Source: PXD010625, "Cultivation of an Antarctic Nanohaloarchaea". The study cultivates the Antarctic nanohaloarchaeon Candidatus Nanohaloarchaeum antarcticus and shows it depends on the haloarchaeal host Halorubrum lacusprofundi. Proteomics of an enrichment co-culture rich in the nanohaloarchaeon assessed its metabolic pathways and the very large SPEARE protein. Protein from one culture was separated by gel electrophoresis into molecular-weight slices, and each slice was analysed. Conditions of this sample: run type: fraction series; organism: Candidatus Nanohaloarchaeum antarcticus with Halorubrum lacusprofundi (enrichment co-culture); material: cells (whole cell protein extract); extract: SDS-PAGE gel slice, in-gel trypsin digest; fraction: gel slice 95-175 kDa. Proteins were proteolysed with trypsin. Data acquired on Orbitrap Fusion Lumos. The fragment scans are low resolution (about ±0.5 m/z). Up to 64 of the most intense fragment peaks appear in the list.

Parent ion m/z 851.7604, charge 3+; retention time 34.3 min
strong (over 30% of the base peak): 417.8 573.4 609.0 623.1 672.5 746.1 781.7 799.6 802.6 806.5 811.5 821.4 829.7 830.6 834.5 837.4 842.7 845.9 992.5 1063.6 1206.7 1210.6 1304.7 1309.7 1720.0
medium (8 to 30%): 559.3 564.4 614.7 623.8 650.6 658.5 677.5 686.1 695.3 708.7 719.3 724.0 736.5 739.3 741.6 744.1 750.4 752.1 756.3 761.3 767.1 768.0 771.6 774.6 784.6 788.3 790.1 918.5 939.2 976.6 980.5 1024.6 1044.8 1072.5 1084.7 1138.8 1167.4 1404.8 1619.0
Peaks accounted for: 564.4 [y6], 677.5 [y7], 806.5 [y8], 992.5 [y10], 1063.6 [y11], 1210.6 [y12], 1309.7 [y13], 761.3 [y15(2+)], 1720.0 [y17], 834.5 [b6], 417.8 [b6(2+)], 573.4 [b9(2+)], 623.1 [b10(2+)], 672.5 [b11(2+)], 746.1 [b12(2+)], 781.7 [b13(2+)], 939.2 [b16(2+)], 1619.0 [y16 or b14], 845.9 [precursor-H2O(3+)]
Putative peptide: RYRENDTPLVVFAGEELGTGSSR
Probability: 99%
Modifications: none | Mass error: -1.0 ppm | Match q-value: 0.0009 | Precursor neutral mass: 2552.259 Da | Residues whose order the peaks leave open: R1-D6, T7-P8, G14-E15, G18-R23